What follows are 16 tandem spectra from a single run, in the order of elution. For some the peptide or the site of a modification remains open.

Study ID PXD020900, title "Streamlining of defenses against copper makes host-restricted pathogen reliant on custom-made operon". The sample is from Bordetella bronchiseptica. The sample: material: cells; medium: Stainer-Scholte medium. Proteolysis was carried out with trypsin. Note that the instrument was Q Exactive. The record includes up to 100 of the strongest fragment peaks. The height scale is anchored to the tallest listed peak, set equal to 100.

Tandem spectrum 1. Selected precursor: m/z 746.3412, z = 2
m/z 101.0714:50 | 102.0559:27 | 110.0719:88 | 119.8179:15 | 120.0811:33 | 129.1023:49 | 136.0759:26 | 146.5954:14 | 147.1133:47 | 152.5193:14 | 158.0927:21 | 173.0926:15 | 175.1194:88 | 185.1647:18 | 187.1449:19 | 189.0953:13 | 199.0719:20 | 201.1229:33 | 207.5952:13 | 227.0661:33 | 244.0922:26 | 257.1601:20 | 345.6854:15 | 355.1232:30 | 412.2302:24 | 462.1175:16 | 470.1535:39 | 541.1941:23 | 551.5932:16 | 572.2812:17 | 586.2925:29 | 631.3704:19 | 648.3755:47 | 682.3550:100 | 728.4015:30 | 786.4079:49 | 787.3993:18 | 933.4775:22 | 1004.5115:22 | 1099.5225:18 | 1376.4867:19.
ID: EDQDAFSLSSHQK [0.98]
Precursor error: +2.7 ppm
Explained intensity: 58%
Fragment assignments:
  682.36 y6-NH3
  110.07 imm. H
  101.07 imm. Q
  129.10 y1-H2O
  786.41 y7
  147.11 y1
  470.15 b4-H2O
  120.08 imm. F
  201.12 internal-SL
  227.07 b2-H2O
  355.12 b3-H2O
  586.29 y5
  102.06 a1
  244.09 internal-DQ
  412.23 y3
  933.48 y8
  1004.51 y9
  257.16 y2-H2O

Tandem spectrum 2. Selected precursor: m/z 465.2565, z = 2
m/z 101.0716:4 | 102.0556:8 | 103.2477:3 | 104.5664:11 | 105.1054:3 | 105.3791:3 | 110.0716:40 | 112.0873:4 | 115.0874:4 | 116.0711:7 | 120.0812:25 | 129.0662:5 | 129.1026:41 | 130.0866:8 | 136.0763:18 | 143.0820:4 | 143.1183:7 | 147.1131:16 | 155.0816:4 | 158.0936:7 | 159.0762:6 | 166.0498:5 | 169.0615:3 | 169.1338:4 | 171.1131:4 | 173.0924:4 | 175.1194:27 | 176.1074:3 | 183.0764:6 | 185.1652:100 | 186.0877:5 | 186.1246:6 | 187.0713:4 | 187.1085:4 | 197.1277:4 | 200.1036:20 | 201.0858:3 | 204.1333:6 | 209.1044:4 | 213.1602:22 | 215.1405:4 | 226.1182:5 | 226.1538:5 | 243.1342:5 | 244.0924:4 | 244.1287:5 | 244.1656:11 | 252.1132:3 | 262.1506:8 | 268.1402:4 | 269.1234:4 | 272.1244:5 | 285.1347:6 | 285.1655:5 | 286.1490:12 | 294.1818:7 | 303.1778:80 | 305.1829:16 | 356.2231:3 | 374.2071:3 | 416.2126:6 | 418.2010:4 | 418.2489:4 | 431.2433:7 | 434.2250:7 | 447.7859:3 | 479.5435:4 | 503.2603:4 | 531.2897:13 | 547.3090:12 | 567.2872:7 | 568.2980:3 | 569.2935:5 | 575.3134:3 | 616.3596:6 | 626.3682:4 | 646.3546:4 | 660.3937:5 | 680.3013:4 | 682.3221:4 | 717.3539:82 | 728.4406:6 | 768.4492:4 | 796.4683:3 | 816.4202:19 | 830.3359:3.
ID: LVGELDQR [0.90]
Precursor error: +0.7 ppm
Explained intensity: 47%
Fragment assignments:
  185.17 a2
  717.35 y6
  303.18 y2
  175.12 y1
  213.16 b2
  816.42 y7
  531.29 y4
  286.15 y2-NH3
  102.06 imm. E
  158.09 y1-NH3
  159.08 internal-GE-CO
  243.13 internal-EL
  285.17 y2-H2O
  187.07 internal-GE
  418.20 y3
  101.07 imm. Q
  215.14 internal-EL-CO
  112.09 imm. R-NH3
  244.09 internal-DQ
  169.06 internal-GE-H2O

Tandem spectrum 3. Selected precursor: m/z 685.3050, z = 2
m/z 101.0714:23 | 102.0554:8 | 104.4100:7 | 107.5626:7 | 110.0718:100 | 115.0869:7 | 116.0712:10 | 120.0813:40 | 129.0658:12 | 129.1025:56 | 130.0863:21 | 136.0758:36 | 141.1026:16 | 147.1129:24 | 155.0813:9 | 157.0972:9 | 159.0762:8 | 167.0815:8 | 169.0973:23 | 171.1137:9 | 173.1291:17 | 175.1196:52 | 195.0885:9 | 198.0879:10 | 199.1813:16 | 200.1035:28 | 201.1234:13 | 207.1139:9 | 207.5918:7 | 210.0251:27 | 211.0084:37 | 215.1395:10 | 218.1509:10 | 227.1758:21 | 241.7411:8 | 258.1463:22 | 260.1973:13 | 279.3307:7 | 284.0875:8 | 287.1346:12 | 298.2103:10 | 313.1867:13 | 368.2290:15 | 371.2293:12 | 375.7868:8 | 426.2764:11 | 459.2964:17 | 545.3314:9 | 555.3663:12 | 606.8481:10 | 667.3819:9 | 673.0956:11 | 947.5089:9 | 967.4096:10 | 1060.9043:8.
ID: unknown

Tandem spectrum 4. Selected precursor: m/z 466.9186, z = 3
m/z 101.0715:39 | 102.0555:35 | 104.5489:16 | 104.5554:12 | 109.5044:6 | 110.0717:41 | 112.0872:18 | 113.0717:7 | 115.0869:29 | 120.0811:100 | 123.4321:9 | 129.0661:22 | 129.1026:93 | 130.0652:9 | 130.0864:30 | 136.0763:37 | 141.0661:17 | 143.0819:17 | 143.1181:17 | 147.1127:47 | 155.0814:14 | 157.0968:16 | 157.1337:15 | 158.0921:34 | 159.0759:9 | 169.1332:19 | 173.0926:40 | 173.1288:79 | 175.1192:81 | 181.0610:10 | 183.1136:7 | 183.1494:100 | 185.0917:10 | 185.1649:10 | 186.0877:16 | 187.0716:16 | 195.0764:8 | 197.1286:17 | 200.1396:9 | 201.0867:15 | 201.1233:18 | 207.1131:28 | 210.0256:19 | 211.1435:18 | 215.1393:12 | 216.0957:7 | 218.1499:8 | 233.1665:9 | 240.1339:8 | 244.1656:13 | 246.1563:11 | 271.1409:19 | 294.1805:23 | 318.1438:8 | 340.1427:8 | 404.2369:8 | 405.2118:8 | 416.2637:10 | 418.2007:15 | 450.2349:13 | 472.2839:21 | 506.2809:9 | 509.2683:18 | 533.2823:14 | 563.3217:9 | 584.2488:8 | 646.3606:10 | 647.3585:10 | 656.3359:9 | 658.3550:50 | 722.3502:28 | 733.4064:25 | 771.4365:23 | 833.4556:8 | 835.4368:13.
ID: no confident match

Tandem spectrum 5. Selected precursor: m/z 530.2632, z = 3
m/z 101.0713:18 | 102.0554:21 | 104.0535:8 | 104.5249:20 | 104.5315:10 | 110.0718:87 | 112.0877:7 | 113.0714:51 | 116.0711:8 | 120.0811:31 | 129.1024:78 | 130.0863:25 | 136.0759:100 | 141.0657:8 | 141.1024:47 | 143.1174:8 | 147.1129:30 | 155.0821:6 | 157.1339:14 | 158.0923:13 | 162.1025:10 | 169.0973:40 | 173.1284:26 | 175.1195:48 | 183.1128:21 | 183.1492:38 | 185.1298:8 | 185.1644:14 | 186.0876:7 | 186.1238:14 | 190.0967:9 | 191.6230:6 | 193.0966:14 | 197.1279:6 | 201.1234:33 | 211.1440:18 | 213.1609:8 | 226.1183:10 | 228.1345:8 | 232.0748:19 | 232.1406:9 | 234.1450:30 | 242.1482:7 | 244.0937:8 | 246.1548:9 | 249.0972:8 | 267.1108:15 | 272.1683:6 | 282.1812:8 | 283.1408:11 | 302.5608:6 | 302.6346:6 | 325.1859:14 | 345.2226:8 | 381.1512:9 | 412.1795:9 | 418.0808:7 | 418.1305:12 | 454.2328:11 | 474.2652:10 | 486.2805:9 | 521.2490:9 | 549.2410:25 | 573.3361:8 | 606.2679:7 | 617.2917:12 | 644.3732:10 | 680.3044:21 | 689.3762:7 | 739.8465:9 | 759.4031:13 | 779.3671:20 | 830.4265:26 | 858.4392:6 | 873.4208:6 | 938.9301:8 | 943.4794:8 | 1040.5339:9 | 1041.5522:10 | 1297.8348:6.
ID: no reliable match

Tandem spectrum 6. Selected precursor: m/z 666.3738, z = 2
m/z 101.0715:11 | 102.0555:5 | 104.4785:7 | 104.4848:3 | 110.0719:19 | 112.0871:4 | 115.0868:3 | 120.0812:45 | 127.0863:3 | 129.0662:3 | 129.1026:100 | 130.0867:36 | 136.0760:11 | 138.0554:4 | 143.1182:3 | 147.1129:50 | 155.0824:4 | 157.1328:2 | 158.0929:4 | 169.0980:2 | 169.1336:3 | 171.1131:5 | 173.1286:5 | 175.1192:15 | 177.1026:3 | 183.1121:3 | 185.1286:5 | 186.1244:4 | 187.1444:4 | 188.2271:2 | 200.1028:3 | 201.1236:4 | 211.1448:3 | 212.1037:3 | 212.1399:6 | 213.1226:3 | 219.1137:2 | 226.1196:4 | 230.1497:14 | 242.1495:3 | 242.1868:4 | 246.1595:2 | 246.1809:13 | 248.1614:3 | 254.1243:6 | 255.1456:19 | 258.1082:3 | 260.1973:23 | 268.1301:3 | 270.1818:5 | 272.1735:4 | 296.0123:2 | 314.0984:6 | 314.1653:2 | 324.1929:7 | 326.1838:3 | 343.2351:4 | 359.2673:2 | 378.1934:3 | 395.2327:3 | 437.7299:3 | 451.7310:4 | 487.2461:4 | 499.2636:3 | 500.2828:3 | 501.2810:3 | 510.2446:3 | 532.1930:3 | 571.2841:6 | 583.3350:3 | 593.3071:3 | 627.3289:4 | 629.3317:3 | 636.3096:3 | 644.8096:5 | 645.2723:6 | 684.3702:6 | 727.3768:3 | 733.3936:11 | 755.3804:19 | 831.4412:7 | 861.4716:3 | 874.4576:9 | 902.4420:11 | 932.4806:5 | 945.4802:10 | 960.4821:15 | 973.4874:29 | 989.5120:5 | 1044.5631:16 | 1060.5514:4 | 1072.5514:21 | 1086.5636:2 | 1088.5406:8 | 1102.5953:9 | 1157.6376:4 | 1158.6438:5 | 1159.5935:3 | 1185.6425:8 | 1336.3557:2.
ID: NRVEQAGFAVLK [0.85]
Precursor error: -2.0 ppm
Explained intensity: 53%
Fragment assignments:
  129.10 y1-H2O
  147.11 y1
  120.08 imm. F
  130.09 y1-NH3
  973.49 b9
  260.20 y2
  1072.55 b10
  755.38 b7
  1044.56 y10-NH3
  101.07 imm. Q
  902.44 b8
  874.46 a8
  1185.64 b11
  254.12 b2-NH3
  1158.64 a11 iso1
  102.06 imm. E
  487.25 b9^2
  112.09 imm. R-NH3
  1157.64 a11
  242.19 y2-H2O
  627.33 b5
  451.73 b8^2
  378.19 b7^2
  499.26 b4
  359.27 y3
Probably co-isolated: VAREDLFEQVK, charge 2, m/z 667.36; its peaks: b2 171.11, y2 246.18, b5 571.28, b6 684.37, b7 831.44, b8 960.48, b9 1088.54

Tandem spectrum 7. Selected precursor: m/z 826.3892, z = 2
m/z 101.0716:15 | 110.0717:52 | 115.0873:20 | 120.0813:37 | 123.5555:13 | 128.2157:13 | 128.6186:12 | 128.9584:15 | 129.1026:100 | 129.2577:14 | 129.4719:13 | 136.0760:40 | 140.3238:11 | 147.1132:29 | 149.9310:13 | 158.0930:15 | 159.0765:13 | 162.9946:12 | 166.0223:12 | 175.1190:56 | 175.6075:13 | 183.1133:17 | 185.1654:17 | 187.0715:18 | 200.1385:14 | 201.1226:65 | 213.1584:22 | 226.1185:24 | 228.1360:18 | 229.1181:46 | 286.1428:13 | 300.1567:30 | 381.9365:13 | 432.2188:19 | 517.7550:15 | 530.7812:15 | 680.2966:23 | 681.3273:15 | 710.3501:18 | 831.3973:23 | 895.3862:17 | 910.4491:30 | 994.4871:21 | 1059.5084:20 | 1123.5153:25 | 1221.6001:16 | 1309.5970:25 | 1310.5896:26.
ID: no confident match

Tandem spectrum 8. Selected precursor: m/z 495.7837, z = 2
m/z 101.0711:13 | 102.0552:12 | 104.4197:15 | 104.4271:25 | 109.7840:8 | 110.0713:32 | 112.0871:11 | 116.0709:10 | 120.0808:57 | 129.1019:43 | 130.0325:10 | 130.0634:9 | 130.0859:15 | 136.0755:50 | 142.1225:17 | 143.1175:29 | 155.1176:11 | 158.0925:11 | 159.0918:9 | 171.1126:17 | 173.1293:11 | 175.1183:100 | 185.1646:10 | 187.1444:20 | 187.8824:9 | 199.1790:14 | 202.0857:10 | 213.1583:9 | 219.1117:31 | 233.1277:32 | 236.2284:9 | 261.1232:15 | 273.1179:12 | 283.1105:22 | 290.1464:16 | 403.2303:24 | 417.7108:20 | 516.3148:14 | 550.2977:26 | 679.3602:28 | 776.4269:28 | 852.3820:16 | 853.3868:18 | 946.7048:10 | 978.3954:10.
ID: ITPYLIDR [0.90]
Precursor error: -1.7 ppm
Explained intensity: 31%
Fragment assignments:
  175.12 y1
  136.08 imm. Y
  776.43 y6
  403.23 y3
  187.14 a2
  290.15 y2
  516.31 y4
  273.12 y2-NH3
  112.09 imm. R-NH3
  158.09 y1-NH3

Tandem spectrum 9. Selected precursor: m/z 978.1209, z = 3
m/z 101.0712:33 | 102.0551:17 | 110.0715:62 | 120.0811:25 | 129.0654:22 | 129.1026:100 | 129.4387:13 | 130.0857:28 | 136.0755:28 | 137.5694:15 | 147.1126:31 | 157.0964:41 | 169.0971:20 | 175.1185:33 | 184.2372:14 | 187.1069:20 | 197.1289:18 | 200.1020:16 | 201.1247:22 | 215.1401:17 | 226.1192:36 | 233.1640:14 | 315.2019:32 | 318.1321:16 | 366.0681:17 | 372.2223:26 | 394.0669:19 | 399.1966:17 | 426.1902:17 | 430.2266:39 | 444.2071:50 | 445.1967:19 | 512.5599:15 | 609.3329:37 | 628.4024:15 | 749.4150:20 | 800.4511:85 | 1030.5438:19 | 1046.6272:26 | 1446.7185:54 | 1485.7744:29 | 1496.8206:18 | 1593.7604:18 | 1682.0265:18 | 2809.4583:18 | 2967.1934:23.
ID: unidentified

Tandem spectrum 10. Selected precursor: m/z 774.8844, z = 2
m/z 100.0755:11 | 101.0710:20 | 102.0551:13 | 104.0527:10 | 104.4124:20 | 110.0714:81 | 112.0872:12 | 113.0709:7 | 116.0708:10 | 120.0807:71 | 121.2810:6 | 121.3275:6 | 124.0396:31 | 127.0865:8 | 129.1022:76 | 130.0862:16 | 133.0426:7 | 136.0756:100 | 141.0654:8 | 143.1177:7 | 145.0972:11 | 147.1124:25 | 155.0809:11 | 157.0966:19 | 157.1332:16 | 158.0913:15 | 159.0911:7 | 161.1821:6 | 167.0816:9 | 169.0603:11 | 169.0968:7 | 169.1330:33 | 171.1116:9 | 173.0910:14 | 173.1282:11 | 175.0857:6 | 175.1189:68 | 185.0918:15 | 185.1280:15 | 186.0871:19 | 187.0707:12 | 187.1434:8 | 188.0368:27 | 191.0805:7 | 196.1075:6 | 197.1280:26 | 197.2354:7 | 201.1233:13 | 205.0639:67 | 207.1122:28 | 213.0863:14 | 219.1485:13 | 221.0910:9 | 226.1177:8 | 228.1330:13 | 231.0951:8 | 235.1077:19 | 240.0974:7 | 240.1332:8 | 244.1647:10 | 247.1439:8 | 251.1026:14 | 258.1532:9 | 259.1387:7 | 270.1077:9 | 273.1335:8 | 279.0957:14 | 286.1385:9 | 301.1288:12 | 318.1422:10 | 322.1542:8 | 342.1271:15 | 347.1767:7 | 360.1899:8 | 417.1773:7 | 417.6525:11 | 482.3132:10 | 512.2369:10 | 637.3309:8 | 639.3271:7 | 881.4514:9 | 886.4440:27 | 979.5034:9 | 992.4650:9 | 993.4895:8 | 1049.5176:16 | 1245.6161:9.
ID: GM[Oxidation]VPVYPEDVAVEK [0.70]
Fragment assignments:
  136.08 imm. Y
  129.10 y1-H2O
  205.06 b2
  886.44 y8
  147.11 y1
  130.09 y1-NH3
  1049.52 y9
  102.06 imm. E
  104.05 imm. M
  1245.62 y11
  240.13 b3-CH4SO
  141.07 b2-CH4SO

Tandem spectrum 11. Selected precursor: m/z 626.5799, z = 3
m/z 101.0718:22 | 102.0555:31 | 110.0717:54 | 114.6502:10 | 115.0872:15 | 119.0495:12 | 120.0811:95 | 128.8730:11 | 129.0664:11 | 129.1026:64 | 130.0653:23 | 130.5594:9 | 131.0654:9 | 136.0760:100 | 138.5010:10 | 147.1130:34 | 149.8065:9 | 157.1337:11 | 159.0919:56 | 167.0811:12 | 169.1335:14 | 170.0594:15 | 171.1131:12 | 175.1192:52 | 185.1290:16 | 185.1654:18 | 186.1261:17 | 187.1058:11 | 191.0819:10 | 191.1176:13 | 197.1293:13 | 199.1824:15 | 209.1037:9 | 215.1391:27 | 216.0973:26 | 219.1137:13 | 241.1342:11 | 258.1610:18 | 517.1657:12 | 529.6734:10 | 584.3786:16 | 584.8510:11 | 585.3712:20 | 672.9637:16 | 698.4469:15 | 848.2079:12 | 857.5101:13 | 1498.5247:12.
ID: unidentified

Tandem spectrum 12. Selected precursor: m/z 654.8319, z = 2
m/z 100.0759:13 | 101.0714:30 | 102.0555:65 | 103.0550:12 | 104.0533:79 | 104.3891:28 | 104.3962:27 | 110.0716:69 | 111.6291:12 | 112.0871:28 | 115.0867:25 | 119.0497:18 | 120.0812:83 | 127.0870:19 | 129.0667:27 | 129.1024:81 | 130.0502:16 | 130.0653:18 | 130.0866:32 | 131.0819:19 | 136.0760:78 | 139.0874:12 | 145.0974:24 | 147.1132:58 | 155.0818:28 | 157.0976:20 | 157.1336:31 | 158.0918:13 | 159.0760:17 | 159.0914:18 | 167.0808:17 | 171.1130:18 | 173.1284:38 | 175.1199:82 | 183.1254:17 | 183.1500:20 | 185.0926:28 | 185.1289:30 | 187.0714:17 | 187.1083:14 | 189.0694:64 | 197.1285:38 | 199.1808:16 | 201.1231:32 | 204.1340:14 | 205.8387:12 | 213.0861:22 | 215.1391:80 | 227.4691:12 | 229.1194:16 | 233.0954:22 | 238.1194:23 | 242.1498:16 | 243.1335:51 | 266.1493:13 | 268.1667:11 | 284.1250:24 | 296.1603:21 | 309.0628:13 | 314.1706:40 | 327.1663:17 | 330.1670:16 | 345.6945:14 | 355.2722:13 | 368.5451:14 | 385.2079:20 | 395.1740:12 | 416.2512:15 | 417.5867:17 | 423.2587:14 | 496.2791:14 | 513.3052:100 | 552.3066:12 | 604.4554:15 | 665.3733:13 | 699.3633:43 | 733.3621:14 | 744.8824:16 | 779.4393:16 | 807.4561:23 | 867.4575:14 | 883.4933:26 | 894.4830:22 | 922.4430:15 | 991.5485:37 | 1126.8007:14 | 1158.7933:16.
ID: MGEPSAAIEYLK [0.90]
Precursor error: +4.7 ppm
Explained intensity: 24%
Fragment assignments:
  129.10 y1-H2O
  104.05 imm. M
  136.08 imm. Y
  102.06 imm. E
  189.07 b2
  147.11 y1
  991.55 y9
  130.09 y1-NH3
  807.46 y7
  894.48 y8
  496.28 y9^2
  423.26 y3
  552.31 y4
Probably co-isolated: EIALAIGEPPATK, charge 2, m/z 655.37; its peaks: b2 243.13, b3 314.17, y4 416.25, y5 513.31, y7 699.36, y9 883.49

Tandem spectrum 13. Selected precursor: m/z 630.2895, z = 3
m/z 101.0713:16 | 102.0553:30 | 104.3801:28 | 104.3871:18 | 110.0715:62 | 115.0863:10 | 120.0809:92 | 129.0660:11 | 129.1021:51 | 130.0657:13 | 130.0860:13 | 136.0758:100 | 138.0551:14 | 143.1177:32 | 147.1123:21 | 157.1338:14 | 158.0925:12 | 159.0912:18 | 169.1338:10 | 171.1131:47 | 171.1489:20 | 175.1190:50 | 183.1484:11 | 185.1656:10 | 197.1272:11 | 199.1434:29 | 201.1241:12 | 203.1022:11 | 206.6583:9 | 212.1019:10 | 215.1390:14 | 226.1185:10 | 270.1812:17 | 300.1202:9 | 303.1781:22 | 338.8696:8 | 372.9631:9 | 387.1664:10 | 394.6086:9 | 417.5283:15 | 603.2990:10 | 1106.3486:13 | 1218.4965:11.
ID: not identified

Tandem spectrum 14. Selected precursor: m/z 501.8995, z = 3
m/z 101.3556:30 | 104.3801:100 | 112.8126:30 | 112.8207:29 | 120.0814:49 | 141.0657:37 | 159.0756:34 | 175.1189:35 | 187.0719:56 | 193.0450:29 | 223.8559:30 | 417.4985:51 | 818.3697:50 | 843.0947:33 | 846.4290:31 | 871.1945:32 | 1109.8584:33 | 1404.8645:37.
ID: ADEIAWLDDYHR [0.65]
Fragment assignments:
  187.07 b2
  818.37 y6
  175.12 y1
  159.08 a2

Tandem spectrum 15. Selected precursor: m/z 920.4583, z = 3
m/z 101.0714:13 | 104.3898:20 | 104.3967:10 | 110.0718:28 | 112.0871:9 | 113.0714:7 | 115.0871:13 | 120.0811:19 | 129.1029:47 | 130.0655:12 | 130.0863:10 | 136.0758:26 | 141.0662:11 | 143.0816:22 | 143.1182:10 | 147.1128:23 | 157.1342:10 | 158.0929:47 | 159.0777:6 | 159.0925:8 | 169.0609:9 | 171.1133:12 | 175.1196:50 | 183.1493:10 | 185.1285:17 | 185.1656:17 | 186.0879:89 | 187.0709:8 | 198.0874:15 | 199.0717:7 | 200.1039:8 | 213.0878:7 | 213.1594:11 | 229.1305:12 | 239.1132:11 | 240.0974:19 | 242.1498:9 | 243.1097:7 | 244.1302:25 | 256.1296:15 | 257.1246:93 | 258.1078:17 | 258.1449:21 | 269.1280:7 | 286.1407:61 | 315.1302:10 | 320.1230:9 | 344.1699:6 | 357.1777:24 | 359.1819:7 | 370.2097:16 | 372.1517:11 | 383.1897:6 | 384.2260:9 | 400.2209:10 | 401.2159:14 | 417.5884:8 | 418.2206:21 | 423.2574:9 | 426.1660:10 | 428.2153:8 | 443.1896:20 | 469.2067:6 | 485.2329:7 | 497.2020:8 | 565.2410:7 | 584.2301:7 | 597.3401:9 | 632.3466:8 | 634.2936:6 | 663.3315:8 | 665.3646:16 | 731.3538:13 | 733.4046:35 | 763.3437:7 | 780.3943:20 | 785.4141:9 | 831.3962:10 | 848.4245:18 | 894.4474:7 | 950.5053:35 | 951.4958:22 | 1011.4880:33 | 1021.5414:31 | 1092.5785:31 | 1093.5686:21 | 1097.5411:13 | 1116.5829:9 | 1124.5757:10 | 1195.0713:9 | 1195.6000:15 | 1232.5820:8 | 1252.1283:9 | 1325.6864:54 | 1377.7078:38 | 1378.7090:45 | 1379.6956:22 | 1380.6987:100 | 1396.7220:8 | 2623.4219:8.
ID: no confident match

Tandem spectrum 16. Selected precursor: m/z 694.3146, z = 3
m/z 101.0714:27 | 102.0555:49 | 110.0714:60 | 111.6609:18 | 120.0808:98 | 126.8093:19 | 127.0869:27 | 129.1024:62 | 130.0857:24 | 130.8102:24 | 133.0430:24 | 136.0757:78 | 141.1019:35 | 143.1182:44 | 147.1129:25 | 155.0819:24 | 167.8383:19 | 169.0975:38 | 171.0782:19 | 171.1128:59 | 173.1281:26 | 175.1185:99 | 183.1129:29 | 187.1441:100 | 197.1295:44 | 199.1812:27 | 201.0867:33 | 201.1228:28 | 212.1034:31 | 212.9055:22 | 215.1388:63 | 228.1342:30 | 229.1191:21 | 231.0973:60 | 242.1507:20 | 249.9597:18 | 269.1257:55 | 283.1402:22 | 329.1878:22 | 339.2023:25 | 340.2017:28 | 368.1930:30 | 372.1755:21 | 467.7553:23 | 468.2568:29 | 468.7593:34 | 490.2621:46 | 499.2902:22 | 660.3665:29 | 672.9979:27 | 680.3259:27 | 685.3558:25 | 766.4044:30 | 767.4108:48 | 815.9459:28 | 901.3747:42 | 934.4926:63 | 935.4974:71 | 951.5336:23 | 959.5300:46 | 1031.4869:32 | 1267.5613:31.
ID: no peptide assigned